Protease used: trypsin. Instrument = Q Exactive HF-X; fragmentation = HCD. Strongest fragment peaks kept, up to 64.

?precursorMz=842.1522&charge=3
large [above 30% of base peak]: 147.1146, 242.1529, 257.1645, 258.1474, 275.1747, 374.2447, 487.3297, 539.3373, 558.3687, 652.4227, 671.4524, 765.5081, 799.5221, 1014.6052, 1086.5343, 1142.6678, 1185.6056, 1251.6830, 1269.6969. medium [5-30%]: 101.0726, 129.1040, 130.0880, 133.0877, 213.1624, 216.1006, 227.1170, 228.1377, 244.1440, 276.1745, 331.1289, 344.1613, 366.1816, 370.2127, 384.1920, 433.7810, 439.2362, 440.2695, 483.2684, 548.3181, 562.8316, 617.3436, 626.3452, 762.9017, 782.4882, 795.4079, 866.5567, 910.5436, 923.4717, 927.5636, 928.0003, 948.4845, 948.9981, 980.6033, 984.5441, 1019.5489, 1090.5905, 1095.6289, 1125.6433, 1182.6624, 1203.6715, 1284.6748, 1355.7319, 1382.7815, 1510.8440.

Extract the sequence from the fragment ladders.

For the precursor at m/z 842.1522 in charge state 3+, the neutral mass is 2523.435 Da.

Starting from water plus a proton (19.018), the y series reads from the C-terminus:
y1 147.1146: +128.0968 = K
y2 275.1747: +128.0601 = Q
y3 374.2447: +99.0700 = V
y4 487.3297: +113.0850 = L/I
y5 558.3687: +71.0390 = A
y6 671.4524: +113.0837 = L/I
y ion 1014.6052: +343.1528 = residues not identified by this step
y ion 1142.6678: +128.0626 = Q
Spacing between the final y ion and MH+: 1381.77 = residues not identified by this step

b ions: N-terminus first, starting mass one proton (1.007):
b2 244.1440: +243.1367 = maybe D + K, or R + S; order not shown
b4 440.2695: +196.1255 = maybe P + V; order not shown
b5 539.3373: +99.0678 = V
b6 652.4227: +113.0854 = L/I
b7 765.5081: +113.0854 = L/I
b8 866.5567: +101.0486 = T
b9 980.6033: +114.0466 = N
b10 1095.6289: +115.0256 = D
b11 1182.6624: +87.0335 = S
b12 1269.6969: +87.0345 = S
b13 1382.7815: +113.0846 = L/I
b14 1510.8440: +128.0625 = Q

Partial sequence: <gap 243.1367><gap 196.1255>VLLTNDSSLQ<gap 343.1528>LALVQK. Each L may be isoleucine.

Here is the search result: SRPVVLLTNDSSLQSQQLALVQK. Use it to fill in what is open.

Gap 243.1367 -> SR (243.133)
Gap 196.1255 -> PV (196.121)
Gap 343.1528 -> SQQ (343.149)
Total: 2523.402 Da calculated, 2523.435 Da from the precursor.

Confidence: high
Fragment annotation:
y1+: 147.1146
y2+: 275.1747
y3+: 374.2447
y4+: 487.3297
y5+: 558.3687
y6+: 671.4524
y9+: 1014.6052
y10+: 1142.6678
b2+: 244.1440
b4+: 440.2695
b5+: 539.3373
b6+: 652.4227
b7+: 765.5081
b8+: 866.5567
b8++: 433.7810
b9+: 980.6033
b10+: 1095.6289
b10++: 548.3181
b11+: 1182.6624
b12+: 1269.6969
b13+: 1382.7815
b14+: 1510.8440
b21++: 1125.6433
y1-H2O+: 129.1040
y1-NH3+: 130.0880
y2-H2O+: 257.1645
y2-NH3+: 258.1474
y7-NH3+: 782.4882
y8-NH3+: 910.5436
y10-H2O++: 562.8316
b2-NH3+: 227.1170
b12-H2O+: 1251.6830
b12-H2O++: 626.3452
VL internal: 213.1624
TN internal: 216.1006
VQ internal: 228.1377
LQ internal: 242.1529
TND internal: 331.1289
QSQ internal: 344.1613
QQL internal: 370.2127
imm Q: 101.0726